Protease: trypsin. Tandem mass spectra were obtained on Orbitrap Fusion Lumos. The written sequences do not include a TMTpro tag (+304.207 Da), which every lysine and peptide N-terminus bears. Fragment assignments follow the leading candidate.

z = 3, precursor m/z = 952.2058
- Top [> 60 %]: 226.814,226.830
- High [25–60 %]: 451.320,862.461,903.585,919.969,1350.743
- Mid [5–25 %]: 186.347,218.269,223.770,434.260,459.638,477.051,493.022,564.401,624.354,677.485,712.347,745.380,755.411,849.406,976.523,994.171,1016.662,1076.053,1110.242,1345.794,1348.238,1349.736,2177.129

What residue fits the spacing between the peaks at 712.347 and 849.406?
The step is 137.059; histidine (H) has residue mass 137.059 and matches it.

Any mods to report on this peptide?
Yes. Modification entry: deamidation on N9.

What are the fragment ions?
b_1: 434.260
y_1: 451.320
y_2: 564.401
y_3: 677.485
b_3: 712.347
b_7^2: 755.411
b_4: 849.406
b_9^2: 862.461
y_5: 903.585
b_10^2: 919.969
b_11^2: 976.523
y_6: 1016.662
y_9: 1345.794

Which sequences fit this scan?
EYDHIKDVN(deam)DLPELLK
How sure: 98%
Also possible: none

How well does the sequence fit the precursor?
m/z (calc) = 952.2055; error = +0.4 ppm.

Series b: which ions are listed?
b1, b3, b4, b7, b9, b10 and b11.

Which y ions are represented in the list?
y1, y2, y3, y5, y6 and y9.

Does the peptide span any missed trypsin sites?
1 altogether: after K6.